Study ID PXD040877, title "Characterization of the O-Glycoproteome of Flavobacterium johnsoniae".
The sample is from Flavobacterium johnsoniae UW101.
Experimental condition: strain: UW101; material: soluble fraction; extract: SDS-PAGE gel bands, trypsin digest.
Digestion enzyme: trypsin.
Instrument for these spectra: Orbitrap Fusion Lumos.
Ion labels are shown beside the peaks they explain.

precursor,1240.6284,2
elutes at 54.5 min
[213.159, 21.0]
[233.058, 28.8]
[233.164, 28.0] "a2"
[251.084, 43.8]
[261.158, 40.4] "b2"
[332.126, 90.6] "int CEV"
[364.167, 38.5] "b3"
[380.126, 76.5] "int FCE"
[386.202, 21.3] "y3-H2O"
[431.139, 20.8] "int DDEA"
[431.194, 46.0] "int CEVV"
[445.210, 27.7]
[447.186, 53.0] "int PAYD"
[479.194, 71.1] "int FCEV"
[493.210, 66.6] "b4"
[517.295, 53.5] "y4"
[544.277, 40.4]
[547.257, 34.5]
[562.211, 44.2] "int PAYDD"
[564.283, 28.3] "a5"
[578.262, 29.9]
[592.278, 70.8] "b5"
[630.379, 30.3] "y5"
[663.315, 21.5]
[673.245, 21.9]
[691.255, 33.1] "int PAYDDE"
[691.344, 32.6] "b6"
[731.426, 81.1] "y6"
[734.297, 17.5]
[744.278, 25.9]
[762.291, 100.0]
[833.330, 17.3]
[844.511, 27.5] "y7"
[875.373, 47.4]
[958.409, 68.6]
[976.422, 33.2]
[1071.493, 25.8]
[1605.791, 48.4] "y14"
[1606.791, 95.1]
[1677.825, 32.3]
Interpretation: LFCEVVIAPAYDDEAITILQEK
P(correct): 0.90
Other possibilities: none in contention
Error: -5.4 ppm
Explained intensity: 58%
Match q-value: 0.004
Measured neutral mass: 2479.242 Da
Residues whose order the peaks leave open: L1-F2, I7-A8, P9-A15, L19-K22